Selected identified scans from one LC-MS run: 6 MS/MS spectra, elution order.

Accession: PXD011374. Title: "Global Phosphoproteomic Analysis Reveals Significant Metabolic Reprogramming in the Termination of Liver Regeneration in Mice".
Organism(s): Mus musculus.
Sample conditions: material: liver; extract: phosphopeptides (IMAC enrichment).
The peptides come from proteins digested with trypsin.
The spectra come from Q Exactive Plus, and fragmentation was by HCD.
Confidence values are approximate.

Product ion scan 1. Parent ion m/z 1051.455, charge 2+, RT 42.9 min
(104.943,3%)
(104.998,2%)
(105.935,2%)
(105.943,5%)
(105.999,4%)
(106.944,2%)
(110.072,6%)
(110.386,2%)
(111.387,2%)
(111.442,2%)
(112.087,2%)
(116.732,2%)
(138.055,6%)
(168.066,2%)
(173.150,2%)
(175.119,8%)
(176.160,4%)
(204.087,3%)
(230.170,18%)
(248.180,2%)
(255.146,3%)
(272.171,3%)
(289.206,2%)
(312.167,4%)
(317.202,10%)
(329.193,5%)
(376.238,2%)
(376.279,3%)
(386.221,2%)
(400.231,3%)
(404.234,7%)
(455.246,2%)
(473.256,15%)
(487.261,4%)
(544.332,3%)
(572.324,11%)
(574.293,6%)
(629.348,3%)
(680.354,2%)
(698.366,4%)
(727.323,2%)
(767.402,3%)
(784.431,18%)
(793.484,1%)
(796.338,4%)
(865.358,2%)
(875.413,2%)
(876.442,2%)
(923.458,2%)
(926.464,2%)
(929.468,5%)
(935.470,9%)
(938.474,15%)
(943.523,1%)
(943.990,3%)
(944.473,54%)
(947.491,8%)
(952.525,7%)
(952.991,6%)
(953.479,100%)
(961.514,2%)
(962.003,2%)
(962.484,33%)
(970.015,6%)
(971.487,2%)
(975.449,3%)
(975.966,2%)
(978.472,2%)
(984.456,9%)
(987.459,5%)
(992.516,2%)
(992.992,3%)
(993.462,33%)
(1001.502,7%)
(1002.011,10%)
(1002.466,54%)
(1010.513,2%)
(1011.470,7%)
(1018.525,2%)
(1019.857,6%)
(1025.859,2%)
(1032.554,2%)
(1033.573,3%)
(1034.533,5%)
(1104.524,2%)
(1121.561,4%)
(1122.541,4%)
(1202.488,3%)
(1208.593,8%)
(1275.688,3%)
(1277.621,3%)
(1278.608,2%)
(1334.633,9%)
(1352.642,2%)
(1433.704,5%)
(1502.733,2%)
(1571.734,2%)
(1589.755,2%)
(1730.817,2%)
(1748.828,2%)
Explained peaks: prec-H3PO4²⁺ = 1002.466; y8 = 784.431; intact tag = 230.170; b3-H3PO4 = 473.256; b4-H3PO4 = 572.324; b1 = 317.202; y14-H3PO4 = 1334.633; y1 = 175.119; y9 = 947.491; y12 = 1208.593; b2 = 404.234; y6 = 574.293; y3 = 329.193; y10 = 1034.533; y15-H3PO4 = 1433.704; b6-H3PO4 = 796.338; y3-NH3 = 312.167; y11 = 1121.561; y5 = 487.261; y13-H3PO4 = 1277.621; y2 = 272.171; y4 = 400.231; y2-NH3 = 255.146; b5-H3PO4 = 629.348; y8-NH3 = 767.402; a1 = 289.206; b5 = 727.323; y11-NH3 = 1104.524; imm(R-NH3) = 112.087; b2-H2O = 386.221; a2 = 376.238
Suggested sequence: (tmt)-SSS(ph)VGS(ph)SSSYPISSAGPR
Probability: 95%

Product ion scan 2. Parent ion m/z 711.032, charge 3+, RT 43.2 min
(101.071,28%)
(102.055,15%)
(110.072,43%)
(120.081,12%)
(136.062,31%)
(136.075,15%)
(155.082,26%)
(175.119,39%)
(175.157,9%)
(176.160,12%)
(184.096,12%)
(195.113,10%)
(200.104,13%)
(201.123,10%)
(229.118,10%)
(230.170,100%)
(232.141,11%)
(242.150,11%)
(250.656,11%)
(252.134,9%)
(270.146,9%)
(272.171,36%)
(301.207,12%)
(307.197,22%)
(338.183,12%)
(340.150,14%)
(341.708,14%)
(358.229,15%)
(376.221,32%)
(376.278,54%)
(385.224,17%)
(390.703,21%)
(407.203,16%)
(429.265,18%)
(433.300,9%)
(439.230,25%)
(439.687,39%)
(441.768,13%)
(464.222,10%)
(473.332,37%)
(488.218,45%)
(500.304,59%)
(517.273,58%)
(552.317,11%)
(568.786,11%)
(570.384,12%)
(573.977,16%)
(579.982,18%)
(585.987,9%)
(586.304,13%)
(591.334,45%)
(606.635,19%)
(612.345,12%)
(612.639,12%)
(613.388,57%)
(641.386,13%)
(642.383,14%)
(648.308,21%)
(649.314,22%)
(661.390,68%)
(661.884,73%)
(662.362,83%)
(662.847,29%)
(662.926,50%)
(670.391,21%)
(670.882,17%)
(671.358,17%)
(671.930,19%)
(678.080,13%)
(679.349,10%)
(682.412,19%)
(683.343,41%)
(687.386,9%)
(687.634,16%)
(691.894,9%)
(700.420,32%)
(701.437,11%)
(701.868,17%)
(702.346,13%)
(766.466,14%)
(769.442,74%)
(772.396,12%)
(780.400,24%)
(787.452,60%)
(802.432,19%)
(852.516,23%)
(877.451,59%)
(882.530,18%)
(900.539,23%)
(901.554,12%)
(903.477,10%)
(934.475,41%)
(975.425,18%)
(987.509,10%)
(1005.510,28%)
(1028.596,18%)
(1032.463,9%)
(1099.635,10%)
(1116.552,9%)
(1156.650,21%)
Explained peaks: intact tag = 230.170; b6-H2O = 769.442; b6 = 787.452; b3 = 500.304; y9-H3PO4 = 877.451; y5 = 517.273; b4 = 613.388; y9²⁺ = 488.218; y7-H3PO4 = 683.343; y10-H3PO4 = 934.475; y1 = 175.119; b5 = 700.420; imm(Q) = 101.071; y11-H3PO4 = 1005.510; y9-H3PO4²⁺ = 439.230; y8-H3PO4 = 780.400; b7 = 900.539; y8-H3PO4²⁺ = 390.703; b10 = 1156.650; b5-H2O = 682.412; b7-H2O = 882.530; y9 = 975.425; b2 = 429.265; b8 = 1028.596; b1 = 358.229; y2 = 232.141; b9 = 1099.635; int(GPP) = 252.134
Suggested sequence: (tmt)-QAALSSLQAGPPPS(ph)PSTGR
Probability: 98%

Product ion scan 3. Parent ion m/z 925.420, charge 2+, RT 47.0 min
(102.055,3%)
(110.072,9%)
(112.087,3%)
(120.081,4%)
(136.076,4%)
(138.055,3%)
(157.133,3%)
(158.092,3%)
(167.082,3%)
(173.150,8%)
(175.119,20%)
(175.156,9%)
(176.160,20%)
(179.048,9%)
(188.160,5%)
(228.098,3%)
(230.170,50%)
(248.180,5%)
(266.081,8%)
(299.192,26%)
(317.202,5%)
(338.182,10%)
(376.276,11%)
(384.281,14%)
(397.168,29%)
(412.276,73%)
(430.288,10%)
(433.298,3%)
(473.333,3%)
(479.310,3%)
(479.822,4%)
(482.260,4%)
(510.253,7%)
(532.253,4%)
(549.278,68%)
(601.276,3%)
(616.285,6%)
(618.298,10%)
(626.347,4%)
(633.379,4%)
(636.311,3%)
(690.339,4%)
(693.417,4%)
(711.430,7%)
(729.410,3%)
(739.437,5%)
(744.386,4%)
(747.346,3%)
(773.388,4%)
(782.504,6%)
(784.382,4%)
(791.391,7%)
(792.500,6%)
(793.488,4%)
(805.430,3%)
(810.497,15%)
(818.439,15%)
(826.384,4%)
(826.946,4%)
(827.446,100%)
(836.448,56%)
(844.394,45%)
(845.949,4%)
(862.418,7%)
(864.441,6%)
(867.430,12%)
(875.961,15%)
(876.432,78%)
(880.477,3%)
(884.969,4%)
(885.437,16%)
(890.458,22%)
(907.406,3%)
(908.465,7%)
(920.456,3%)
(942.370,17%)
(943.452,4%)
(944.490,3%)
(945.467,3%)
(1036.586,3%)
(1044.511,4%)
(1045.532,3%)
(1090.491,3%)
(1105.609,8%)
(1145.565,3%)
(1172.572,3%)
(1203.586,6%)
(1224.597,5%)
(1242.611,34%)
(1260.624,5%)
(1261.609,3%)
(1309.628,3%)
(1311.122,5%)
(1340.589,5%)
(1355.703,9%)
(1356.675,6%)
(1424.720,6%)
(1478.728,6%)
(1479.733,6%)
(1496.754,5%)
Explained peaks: prec-H3PO4²⁺ = 876.432; b2-H3PO4 = 412.276; y4 = 549.278; intact tag = 230.170; y7-H3PO4 = 844.394; y11-H3PO4 = 1242.611; b1 = 397.168; b6-H2O = 890.458; y1 = 175.119; y7 = 942.370; b6-H3PO4 = 810.497; y5-H3PO4 = 618.298; y2 = 338.182; y12-H3PO4 = 1355.703; b5-H3PO4 = 711.430; b2 = 510.253; b6 = 908.465; b5-H2O = 791.391; b9-H3PO4 = 1203.586; y11 = 1340.589; y9-H3PO4 = 1044.511; y4-NH3 = 532.253; imm(Y) = 136.076; b4-H2O = 690.339; a2 = 482.260; y10-H3PO4 = 1145.565; y6-H3PO4 = 747.346; imm(E) = 102.055; a6 = 880.477; imm(R-NH3) = 112.087; y1-NH3 = 158.092; b8-H3PO4 = 1036.586
Suggested sequence: (tmt)-S(ph)LPTTVPES(ph)PNYR
Probability: 99%

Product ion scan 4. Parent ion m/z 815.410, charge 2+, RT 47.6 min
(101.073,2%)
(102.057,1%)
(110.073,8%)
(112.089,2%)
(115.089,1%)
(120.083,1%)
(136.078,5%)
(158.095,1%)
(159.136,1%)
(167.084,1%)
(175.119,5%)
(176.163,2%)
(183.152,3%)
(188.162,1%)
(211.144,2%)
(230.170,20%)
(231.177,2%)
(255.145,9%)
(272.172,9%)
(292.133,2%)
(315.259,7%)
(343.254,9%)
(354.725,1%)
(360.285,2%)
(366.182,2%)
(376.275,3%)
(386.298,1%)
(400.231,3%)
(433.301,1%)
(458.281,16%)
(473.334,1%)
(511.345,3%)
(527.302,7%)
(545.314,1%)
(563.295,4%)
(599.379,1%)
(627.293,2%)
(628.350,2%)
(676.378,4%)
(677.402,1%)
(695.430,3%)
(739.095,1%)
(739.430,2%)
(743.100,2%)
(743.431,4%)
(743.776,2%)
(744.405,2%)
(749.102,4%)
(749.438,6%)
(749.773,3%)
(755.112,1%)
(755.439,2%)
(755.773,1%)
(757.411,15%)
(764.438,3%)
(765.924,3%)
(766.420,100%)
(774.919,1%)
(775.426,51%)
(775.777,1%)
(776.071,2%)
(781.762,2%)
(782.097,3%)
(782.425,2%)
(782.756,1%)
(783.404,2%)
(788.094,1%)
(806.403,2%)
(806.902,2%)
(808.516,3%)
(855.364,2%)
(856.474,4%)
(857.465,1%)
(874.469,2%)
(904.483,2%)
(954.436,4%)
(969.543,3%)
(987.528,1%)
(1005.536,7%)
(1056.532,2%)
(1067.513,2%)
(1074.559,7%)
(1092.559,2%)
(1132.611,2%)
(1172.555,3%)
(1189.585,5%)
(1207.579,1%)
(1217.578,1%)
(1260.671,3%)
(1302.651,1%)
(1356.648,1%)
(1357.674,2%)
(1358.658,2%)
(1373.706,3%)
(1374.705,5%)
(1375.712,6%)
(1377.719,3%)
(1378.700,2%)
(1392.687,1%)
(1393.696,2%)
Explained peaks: prec-H3PO4²⁺ = 766.420; intact tag = 230.170; b2 = 458.281; b1 = 343.254; y2-NH3 = 255.145; y2 = 272.172; b3-H3PO4 = 527.302; y8 = 1005.536; a1 = 315.259; y9-H3PO4 = 1074.559; y1 = 175.119; y10-H3PO4 = 1189.585; imm(Y) = 136.078; y4 = 563.295; y5 = 676.378; b6 = 954.436; b7-H3PO4 = 969.543; y3 = 400.231; b9-H3PO4 = 1260.671; prec-NH3²⁺ = 806.902; b7 = 1067.513; b5 = 855.364; y7 = 904.483; b8-H3PO4 = 1132.611; prec-H2O²⁺ = 806.403; b9 = 1358.658; b4-H3PO4 = 628.350; y8-H2O = 987.528; y1-NH3 = 158.095
Suggested sequence: (tmt)-IDS(ph)TEVIYQPR
Probability: 90%
Alternative assignments: (tmt)-IDST(ph)EVIYQPR, probability 10%

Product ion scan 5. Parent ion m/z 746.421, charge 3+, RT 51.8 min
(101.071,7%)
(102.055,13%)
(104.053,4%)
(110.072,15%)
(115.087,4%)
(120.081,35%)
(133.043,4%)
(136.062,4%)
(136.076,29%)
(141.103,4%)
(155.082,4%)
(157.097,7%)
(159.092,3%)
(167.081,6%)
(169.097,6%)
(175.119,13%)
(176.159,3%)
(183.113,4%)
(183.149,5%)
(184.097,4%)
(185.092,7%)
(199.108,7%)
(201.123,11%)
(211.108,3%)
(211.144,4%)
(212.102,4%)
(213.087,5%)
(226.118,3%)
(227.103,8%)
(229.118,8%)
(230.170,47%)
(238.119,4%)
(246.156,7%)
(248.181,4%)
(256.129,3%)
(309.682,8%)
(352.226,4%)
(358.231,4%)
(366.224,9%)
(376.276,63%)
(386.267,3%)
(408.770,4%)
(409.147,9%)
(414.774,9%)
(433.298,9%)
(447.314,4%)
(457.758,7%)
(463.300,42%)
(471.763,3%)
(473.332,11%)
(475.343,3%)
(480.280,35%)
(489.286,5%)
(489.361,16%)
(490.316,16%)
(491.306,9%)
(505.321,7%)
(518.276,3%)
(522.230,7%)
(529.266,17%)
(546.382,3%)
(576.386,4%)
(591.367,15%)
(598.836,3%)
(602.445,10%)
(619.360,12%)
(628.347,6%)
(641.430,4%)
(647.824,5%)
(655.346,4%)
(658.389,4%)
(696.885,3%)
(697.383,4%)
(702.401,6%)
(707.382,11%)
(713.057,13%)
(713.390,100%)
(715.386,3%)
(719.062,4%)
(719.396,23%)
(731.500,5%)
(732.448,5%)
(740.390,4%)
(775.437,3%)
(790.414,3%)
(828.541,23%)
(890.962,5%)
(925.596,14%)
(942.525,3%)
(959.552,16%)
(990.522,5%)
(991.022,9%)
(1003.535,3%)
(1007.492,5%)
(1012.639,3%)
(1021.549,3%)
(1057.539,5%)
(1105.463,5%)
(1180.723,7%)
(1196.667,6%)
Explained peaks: y1 = 376.276; intact tag = 230.170; y6²⁺ = 463.300; b6-H3PO4²⁺ = 480.280; imm(Y) = 136.076; y5 = 828.541; b6²⁺ = 529.266; y2 = 489.361; b6-H3PO4 = 959.552; y6 = 925.596; imm(E) = 102.055; y3 = 602.445; y5²⁺ = 414.774; b4-H3PO4²⁺ = 366.224; b3-H3PO4²⁺ = 309.682; y9 = 1180.723; y4 = 731.500; b6 = 1057.539; b9-H2O²⁺ = 647.824; int(PAS-H2O) = 238.119; b5²⁺ = 471.763; int(PAS) = 256.129; b1 = 386.267; y7 = 1012.639
Suggested sequence: (tmt)-RYS(ph)LIDPASPPELLK(tmt)
Probability: 90%

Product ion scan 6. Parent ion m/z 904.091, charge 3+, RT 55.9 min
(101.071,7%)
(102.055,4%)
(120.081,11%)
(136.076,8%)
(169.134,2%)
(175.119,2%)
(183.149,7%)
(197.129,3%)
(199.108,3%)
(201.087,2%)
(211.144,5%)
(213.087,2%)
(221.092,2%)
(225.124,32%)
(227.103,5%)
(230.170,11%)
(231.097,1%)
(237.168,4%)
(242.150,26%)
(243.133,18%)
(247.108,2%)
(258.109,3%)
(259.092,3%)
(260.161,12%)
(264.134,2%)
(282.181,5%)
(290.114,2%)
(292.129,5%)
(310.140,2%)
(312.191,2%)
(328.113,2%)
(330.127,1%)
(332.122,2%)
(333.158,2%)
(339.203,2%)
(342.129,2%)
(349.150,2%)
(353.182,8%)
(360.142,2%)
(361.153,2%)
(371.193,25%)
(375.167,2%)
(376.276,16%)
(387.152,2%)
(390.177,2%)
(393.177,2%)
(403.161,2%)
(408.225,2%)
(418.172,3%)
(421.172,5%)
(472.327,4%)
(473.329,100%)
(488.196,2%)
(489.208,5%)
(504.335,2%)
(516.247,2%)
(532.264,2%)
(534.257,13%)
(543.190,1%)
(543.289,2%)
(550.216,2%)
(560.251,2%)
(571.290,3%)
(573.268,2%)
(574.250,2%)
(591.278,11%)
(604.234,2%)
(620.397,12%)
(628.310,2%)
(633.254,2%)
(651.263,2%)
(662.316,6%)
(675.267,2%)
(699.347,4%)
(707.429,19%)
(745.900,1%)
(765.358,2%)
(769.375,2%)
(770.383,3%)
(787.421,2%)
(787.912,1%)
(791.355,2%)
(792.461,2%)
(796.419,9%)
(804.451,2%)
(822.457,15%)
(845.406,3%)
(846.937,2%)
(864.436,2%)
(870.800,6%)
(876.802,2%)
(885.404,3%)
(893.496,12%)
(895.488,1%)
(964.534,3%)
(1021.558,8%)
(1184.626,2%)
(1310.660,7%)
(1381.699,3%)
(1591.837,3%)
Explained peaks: y2 = 473.329; b2-H2O = 225.124; int(LQ) = 242.150; b3 = 371.193; y4 = 707.429; b2 = 243.133; y1 = 376.276; y5 = 822.457; b4 = 534.257; y6 = 893.496; y3 = 620.397; b5 = 591.278; intact tag = 230.170; imm(F) = 120.081; y14-H3PO4²⁺ = 796.419; imm(Y) = 136.076; y8 = 1021.558; b3-H2O = 353.182; y11-H3PO4 = 1310.660; imm(Q) = 101.071; int(PL-CO) = 183.149; b6 = 662.316; int(QY) = 292.129; int(PLA) = 282.181; int(PL) = 211.144; int(YGAE) = 421.172; y2²⁺ = 237.168; a1 = 102.055; y12-H3PO4 = 1381.699; y14-H3PO4 = 1591.837; int(TP) = 199.108; int(EE) = 259.092; y7 = 964.534; int(GAE) = 258.109; y14²⁺ = 845.406; int(QYG) = 349.150; b4-H2O = 516.247; y9 = 1184.626; int(PLAG) = 339.203; int(QY-CO) = 264.134; int(YG) = 221.092; int(ET-H2O) = 213.087; b5-H2O = 573.268; int(EET-H2O) = 342.129; int(AE) = 201.087; b5-NH3 = 574.250; int(GAEE) = 387.152; y15-H3PO4²⁺ = 846.937; b7 = 791.355; int(TPL) = 312.191; int(EET) = 360.142; y5-H2O = 804.451; int(ET) = 231.097; int(AEE) = 330.127
Suggested sequence: (ac)-SLQYGAEETPLAGS(ph)YGAADSFPK(tmt)
Probability: 99%